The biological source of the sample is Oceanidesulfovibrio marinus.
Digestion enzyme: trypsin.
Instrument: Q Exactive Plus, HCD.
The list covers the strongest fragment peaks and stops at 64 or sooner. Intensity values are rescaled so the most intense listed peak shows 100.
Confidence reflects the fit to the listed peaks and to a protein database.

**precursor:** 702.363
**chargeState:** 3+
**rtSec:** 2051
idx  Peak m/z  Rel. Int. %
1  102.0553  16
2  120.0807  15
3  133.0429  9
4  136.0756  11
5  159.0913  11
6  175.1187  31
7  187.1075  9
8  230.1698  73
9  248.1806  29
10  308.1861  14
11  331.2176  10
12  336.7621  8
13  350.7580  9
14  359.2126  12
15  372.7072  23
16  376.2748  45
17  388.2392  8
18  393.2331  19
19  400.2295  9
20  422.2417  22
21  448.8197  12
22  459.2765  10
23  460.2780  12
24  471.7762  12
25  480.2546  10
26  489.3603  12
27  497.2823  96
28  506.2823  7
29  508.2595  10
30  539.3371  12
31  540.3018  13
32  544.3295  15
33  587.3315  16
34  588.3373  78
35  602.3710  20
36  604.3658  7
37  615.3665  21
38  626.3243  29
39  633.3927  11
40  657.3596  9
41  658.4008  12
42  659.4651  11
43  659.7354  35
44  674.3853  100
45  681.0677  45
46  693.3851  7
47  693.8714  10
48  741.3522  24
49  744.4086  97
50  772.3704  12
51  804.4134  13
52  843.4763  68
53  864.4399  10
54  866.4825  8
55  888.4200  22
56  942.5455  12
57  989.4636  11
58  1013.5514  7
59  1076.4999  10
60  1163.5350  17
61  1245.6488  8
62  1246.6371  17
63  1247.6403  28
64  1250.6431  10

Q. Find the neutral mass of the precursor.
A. It is 2104.067 Da, since (m/z − 1.00728) × 3 gives that value.

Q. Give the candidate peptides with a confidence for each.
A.
#1 (+229.16)-TVNAEVVSSTFDEPPQR, 0.99

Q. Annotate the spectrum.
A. {"744.41": "b5", "497.28": "y4", "230.17": "whole tag", "843.48": "b6", "175.12": "y1", "626.32": "y5", "741.35": "y6", "888.42": "y7", "615.37": "b4", "1163.54": "y10", "102.06": "immonium E", "544.33": "b3", "120.08": "immonium F", "942.55": "b7", "772.37": "y14-H2O(2+)", "989.46": "y8", "1076.50": "y9", "480.25": "y4-NH3", "331.22": "b1", "400.23": "y3"}

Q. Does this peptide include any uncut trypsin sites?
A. None present.

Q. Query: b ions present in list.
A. b1, b3, b4, b5, b6 and b7.

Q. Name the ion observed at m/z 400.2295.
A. m/z 400.2295 is y3: the last 3 residues (PQR), charge 1+.